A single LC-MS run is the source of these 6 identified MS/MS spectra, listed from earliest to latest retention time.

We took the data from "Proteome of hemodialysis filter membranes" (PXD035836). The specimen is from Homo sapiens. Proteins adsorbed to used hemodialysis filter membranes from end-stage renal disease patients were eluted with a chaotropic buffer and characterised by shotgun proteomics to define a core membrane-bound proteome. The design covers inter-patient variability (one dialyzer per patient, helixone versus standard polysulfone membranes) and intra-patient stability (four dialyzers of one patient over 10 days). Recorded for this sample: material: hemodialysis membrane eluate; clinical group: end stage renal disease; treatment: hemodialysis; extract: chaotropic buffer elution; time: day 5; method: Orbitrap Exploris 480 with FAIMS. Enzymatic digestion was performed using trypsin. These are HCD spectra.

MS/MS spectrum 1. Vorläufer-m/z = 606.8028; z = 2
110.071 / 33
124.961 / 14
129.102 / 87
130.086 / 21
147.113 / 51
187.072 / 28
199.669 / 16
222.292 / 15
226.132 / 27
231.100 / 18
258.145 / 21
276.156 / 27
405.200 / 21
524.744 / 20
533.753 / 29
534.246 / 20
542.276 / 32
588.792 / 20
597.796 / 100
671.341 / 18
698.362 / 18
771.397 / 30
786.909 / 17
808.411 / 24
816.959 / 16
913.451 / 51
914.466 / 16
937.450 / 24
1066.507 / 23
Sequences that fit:
#1 EGLSQRHEEK, probability 0.99
Precursor error: +1.3 ppm
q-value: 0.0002
Peak annotations:
597.796 → p-H2O++
129.102 → y1-H2O+
147.113 → y1+
913.451 → y7+
110.071 → Imm-H
542.276 → y9++
533.753 → b9++
187.072 → b2+
276.156 → y2+
937.450 → b8+
808.411 → b7+
1066.507 → b9+
405.200 → y3+
130.086 → y1-NH3+
258.145 → y2-H2O+
524.744 → b9-H2O++
698.362 → y5+
671.341 → b6+

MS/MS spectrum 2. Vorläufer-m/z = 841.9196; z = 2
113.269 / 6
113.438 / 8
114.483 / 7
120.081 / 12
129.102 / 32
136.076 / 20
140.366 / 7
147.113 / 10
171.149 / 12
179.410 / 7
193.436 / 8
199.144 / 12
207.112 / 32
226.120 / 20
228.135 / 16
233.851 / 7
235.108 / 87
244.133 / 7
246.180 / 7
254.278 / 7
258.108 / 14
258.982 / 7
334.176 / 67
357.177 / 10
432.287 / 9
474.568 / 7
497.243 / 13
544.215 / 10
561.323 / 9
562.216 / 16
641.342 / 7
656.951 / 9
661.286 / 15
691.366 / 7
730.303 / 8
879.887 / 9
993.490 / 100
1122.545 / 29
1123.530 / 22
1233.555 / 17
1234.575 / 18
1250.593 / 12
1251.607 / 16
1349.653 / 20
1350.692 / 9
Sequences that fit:
#1 AYVVQEPGDYEVSVK, probability 0.99
Precursor error: +2.8 ppm
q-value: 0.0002
Peak annotations:
993.490 → y9+
235.108 → b2+
334.176 → b3+
207.112 → a2+
129.102 → y1-H2O+
1122.545 → y10+
1349.653 → y12+
136.076 → Imm-Y
1233.555 → b11-H2O+
228.135 → internal VQ
562.216 → internal PGDYE
1251.607 → y11+ iso1
661.286 → internal PGDYEV
258.108 → internal QE
497.243 → y9++
199.144 → internal VV
1250.593 → y11+
171.149 → internal VV-CO
357.177 → internal VQE
147.113 → y1+
561.323 → y5+
432.287 → y4+
246.180 → y2+

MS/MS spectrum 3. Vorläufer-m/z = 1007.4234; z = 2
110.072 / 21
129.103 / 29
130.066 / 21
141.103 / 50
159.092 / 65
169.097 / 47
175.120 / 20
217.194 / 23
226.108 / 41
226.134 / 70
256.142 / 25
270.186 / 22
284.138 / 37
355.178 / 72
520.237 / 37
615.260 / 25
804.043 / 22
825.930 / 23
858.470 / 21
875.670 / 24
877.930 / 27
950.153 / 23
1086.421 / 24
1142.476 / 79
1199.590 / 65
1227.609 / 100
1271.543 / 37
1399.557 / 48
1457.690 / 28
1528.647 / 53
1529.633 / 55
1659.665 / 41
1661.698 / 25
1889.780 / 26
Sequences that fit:
#1 APWMEQEGSEYWDRET, probability 0.90
Precursor error: +5.6 ppm
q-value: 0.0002
Peak annotations:
1142.476 → y9+
355.178 → b3+
159.092 → Imm-W
141.103 → a2+
1399.557 → y11+
169.097 → b2+
1659.665 → y13+
520.237 → y4+
284.138 → internal PW
615.260 → b5+

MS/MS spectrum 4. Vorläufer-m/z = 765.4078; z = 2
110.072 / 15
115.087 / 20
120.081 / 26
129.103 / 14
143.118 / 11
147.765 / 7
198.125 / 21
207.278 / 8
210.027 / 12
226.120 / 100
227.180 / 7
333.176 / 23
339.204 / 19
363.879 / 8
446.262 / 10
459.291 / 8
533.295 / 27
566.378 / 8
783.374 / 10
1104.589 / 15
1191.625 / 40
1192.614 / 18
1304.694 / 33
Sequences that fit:
#1 PQLSTEELVSLGEK, probability 0.90
Precursor error: +1.7 ppm
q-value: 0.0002
Peak annotations:
226.120 → b2+
1191.625 → y11+
1304.694 → y12+
533.295 → y5+
333.176 → y3+
198.125 → a2+
339.204 → b3+
1104.589 → y10+
129.103 → y1-H2O+
446.262 → y4+

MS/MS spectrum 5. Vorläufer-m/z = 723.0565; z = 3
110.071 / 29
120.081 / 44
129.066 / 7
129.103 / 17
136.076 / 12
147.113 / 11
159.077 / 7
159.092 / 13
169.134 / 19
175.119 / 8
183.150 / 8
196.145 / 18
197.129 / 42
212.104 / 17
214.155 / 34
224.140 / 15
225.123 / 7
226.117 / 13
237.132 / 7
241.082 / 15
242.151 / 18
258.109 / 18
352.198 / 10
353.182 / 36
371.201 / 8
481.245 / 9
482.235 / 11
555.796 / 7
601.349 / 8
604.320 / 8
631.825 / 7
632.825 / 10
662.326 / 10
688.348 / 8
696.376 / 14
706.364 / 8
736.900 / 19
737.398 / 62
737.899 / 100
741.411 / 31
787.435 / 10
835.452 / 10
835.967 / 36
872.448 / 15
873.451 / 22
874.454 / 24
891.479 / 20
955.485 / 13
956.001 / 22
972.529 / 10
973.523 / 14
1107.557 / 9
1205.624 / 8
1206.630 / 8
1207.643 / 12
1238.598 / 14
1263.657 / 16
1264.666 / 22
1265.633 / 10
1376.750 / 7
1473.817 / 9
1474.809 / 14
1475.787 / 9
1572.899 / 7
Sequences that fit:
#1 QLQEPVPLGPHVMPVC[+57.0215]LPR, probability 0.90
Precursor error: +1.6 ppm
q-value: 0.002
Peak annotations:
353.182 → b3-NH3+
214.155 → a2+
741.411 → y6+
110.071 → Imm-H
736.900 → y13++
242.151 → b2+
224.140 → b2-H2O+
872.448 → y7+
1207.643 → y10+ iso2
352.198 → b3-H2O+
481.245 → b4-H2O+
1206.630 → y10+ iso1
371.201 → y6++
175.119 → y1+
601.349 → internal PLGPHV
1205.624 → y10+
225.123 → b2-NH3+
631.825 → y11++

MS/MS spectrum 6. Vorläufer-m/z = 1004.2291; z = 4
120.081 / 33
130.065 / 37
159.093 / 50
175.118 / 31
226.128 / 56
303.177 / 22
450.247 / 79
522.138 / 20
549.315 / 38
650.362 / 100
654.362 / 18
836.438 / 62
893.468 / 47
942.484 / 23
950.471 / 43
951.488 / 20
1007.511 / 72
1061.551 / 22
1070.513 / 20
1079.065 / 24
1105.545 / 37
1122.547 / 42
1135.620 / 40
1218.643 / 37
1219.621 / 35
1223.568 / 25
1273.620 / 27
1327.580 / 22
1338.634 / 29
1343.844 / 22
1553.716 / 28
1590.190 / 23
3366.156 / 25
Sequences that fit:
#1 FLSGWHTIYLPDC[+57.0215]RPLTVLC[+57.0215]DMDTDGGGWTVFQR, probability 0.90
Precursor error: +4.3 ppm
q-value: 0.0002
Peak annotations:
650.362 → y5+
450.247 → y3+
1007.511 → y9+
836.438 → y6+
159.093 → Imm-W
893.468 → y7+
950.471 → y8+
1122.547 → y10+
549.315 → y4+
1105.545 → b9+
1218.643 → b10+
120.081 → Imm-F
175.118 → y1+
1338.634 → y12+
1223.568 → y11+
1079.065 → b18++
942.484 → b8+
303.177 → y2+